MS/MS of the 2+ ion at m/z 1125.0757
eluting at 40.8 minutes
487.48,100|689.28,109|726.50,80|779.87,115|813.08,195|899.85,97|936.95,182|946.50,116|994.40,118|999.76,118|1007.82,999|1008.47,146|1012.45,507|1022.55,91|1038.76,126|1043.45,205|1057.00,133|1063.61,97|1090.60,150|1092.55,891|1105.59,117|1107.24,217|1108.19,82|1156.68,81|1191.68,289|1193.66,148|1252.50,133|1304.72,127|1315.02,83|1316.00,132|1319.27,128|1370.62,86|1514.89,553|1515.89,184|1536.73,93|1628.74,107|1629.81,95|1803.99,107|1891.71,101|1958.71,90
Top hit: SMESADLVVVLVDVSDKWTR
Match confidence: tentative, 60%
Observed mass: 2248.137 Da
Fragment annotation: y9+ 1105.59; y14+ 1628.74; y14+ M+1 1629.81

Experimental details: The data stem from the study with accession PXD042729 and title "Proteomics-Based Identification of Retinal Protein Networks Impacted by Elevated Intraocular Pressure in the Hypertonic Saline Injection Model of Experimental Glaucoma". Biological source: Rattus norvegicus. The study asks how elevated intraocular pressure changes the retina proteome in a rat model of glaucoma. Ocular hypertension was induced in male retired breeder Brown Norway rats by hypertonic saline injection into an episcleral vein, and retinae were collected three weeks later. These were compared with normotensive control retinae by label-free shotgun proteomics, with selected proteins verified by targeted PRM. Recorded for this sample: strain: Brown Norway; material: retina; health: ocular hypertension; treatment: hypertonic saline episcleral vein injection; time: 3 weeks after ocular hypertension. Proteins were proteolysed with trypsin. MS instrument: LTQ Orbitrap Velos. Expect fragment mass errors of up to 0.5 m/z.